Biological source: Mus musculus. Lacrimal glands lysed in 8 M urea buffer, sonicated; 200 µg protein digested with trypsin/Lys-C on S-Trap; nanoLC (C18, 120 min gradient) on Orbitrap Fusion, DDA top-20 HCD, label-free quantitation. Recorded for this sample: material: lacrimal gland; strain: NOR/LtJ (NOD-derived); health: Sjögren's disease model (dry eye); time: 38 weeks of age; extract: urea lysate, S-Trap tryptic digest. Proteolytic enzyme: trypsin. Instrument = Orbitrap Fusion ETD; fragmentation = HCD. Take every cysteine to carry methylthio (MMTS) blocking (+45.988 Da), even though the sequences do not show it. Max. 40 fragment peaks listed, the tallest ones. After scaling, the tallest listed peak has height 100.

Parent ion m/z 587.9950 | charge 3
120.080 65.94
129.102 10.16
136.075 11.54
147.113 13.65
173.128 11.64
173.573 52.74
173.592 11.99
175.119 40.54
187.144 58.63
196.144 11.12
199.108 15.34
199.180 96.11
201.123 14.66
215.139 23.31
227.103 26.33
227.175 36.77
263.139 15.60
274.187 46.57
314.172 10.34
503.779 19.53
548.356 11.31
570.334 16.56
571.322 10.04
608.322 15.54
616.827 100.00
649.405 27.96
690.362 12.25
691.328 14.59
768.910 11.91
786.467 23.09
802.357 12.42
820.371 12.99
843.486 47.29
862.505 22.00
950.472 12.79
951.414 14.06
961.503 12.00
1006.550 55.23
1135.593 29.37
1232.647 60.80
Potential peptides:
1. LIVGFPEYGHTFILR - confident, 99%
Modified residues: none
Theoretical neutral mass: 1760.9614 Da
Share of listed intensity explained: 61%
Bonds covered: 10 of 14
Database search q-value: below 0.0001
Order not shown by the fragments: V3-G4, F12-L14
What each peak is: 120.08 = imm(F); 136.08 = imm(Y); 175.12 = y1; 199.11 = PE-CO internal; 199.18 = a2; 227.10 = PE internal; 227.18 = b2; 503.78 = y8^2; 548.36 = y4; 616.83 = y10^2; 649.41 = y5; 690.36 = y11^2; 786.47 = y6; 843.49 = y7; 1006.55 = y8; 1135.59 = y9; 1232.65 = y10